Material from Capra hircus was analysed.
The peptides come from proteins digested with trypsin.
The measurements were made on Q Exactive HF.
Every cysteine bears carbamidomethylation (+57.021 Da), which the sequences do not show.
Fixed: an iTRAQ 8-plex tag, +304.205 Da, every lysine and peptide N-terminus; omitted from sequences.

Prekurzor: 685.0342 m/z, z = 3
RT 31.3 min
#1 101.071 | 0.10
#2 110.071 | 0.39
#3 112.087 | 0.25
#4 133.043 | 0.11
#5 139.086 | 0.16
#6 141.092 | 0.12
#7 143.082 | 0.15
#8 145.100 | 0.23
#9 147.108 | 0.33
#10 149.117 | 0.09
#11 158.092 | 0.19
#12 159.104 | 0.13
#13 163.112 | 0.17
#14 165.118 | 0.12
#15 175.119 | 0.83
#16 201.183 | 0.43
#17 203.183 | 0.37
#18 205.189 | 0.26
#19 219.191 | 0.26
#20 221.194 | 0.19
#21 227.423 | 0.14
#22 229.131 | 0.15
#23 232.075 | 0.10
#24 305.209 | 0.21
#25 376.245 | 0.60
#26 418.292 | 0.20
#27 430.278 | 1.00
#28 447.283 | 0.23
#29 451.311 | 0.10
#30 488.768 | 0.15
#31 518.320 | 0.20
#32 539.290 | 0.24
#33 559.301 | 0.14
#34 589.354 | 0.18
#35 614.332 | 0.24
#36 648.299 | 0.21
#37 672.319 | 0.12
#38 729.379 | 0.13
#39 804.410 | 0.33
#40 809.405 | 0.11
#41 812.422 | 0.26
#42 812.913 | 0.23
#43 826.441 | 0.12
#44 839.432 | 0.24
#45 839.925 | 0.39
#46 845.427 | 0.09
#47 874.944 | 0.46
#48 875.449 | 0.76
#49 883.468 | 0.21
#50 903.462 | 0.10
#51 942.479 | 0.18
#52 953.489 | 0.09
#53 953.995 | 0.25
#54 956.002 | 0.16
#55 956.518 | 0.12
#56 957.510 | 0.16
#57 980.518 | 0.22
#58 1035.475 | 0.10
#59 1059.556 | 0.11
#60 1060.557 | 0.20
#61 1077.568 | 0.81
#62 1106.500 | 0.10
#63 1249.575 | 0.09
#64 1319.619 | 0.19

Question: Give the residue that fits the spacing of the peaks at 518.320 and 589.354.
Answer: The gap is 71.034, which matches alanine (A), residue mass 71.037.

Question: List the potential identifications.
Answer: AAAACARPPGPPSDLAAR, 99%

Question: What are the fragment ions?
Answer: immonium R-NH3 112.087, immonium C(cam) 133.043, AA internal 143.082, y1-NH3 158.092, y1 175.119, y2-NH3 229.131, AC internal 232.075, b1 376.245, y4 430.278, b2 447.283, b7++ 488.768, b3 518.320, y11++ 539.290, b4 589.354, b10++ 614.332, y7 729.379, y8-NH3 809.405, b14++ 812.422, y8 826.441, y17++ 839.432, y9 883.468, y10 980.518, y11-H2O 1059.556, y11-NH3 1060.557, y11 1077.568

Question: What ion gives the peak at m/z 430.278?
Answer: The ion y4 accounts for m/z 430.278: the last 4 residues (LAAR), charge 1+.

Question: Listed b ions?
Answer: b1, b2, b3, b4, b7, b10 and b14.